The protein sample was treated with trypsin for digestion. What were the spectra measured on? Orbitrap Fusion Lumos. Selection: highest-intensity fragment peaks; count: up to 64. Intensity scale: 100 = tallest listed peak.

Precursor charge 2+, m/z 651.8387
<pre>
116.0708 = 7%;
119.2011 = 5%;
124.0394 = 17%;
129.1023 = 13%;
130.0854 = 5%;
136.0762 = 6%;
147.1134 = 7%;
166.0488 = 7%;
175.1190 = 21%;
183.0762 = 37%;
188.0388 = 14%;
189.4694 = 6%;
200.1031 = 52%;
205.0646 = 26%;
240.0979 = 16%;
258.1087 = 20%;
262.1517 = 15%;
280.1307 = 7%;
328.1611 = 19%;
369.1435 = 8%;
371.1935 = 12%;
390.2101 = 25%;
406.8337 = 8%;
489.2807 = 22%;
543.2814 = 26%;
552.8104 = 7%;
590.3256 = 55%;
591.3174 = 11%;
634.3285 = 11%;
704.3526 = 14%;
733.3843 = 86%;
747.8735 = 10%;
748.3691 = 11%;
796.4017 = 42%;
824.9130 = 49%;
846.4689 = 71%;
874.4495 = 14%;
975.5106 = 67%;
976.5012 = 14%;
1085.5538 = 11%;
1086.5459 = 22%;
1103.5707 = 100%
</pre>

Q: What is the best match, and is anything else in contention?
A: AQQELE(me)TVQRS
Match confidence: probable

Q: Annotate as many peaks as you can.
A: 262.1517 -> y2+ +RS; 390.2101 -> y3+ +Q; 489.2807 -> y4+ +V; 590.3256 -> y5+ +T; 733.3843 -> y6+ +E(me); 846.4689 -> y7+ +L; 975.5106 -> y8+ +E; 1103.5707 -> y9+ +Q; 200.1031 -> b2+ +AQ; 328.1611 -> b3+ +Q; 1085.5538 -> y9-H2O+; 1086.5459 -> y9-NH3+; 543.2814 -> y9-H2O++; 183.0762 -> b2-NH3+; 240.0979 -> QE-H2O internal; 258.1087 -> QE internal; 371.1935 -> QEL internal

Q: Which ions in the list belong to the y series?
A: y2, y3, y4, y5, y6, y7, y8 and y9.

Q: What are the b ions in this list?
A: b2 and b3.

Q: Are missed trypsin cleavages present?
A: Count: 1. Location: after R10.